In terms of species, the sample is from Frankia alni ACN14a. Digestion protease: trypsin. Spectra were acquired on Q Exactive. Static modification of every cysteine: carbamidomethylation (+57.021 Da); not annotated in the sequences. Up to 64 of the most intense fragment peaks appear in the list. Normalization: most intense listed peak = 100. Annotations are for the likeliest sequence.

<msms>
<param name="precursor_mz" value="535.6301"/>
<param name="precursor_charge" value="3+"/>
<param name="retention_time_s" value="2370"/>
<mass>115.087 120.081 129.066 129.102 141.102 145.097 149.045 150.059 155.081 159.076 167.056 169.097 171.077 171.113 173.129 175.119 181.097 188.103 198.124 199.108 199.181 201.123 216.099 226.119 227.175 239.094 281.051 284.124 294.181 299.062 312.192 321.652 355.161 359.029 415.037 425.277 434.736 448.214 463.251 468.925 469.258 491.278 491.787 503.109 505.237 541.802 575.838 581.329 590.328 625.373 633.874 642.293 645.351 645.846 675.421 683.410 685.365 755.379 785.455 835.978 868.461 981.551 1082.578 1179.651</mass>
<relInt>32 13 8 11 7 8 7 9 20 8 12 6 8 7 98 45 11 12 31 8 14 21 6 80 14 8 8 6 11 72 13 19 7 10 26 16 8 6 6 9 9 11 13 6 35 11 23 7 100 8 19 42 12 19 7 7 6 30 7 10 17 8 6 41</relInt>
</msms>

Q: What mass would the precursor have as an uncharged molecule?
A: It comes to 1603.868 Da, via (m/z − 1.00728) × 3.

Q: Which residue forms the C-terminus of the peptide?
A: R = arginine.

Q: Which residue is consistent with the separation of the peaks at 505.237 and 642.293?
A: Here the gap is 137.056, a match for histidine (H) with its residue mass of 137.059.

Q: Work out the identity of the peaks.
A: 175.12: y1; 181.10: y3^2+; 448.21: y4; 505.24: y5; 642.29: y6; 321.65: y6^2+; 755.38: y7; 868.46: y8; 434.74: y8^2+; 981.55: y9; 491.28: y9^2+; 541.80: y10^2+; 1179.65: y11; 590.33: y11^2+; 468.93: y13^3+; 201.12: b2; 216.10: y4-NH3^2+; 581.33: y11-H2O^2+; 645.35: y12-H2O^2+; 645.85: y12-NH3^2+; 173.13: a2; 159.08: SA internal; 171.11: PT-CO internal; 198.12: PQ-CO internal; 199.11: PT internal; 199.18: LL-CO internal; 226.12: PQ internal; 227.18: LL internal; 294.18: PTL-H2O internal; 312.19: PTL internal; 425.28: PTLL internal; 675.42: PTLLLH internal; 469.26: y13^3+ iso1

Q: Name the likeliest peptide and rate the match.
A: TVPQPTLLLHGSADR (prob. 0.99)